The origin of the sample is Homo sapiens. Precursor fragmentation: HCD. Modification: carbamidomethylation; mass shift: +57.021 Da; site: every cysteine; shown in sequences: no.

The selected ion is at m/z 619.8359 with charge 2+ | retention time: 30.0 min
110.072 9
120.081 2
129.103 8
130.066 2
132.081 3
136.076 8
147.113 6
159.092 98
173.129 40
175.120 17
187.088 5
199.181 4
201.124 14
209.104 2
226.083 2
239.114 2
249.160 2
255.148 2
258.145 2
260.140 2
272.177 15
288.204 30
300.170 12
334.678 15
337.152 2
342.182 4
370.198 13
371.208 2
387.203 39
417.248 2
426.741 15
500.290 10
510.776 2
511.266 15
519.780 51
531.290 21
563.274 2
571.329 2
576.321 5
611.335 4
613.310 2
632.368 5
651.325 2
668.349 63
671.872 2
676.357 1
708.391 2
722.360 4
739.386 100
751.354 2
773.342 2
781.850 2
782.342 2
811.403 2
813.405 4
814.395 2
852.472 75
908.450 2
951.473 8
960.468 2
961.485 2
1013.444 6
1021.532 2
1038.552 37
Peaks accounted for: 110.07 imm. H, 159.09 imm. W, 173.13 a2, 175.12 y1, 201.12 b2, 209.10 int(AH), 272.18 int(LW-CO), 288.20 y2, 300.17 int(LW), 334.68 y5++, 370.20 y6++, 371.21 int(WLA), 387.20 b3, 417.25 y3, 426.74 y7++, 500.29 b4, 510.78 y8-H2O++, 511.27 y8-NH3++, 519.78 y8++, 531.29 y4, 571.33 b5, 576.32 y9++, 651.33 y5-NH3, 668.35 y5, 708.39 b6, 722.36 y6-NH3, 739.39 y6, 852.47 y7, 951.47 b8, 1021.53 y8-NH3, 1038.55 y8
Best hit: SLWLAHNEIR [0.99]
Modifications: none; Error: +0.4 ppm; Share of listed intensity explained: 88%; Cleavages seen: 9 of 9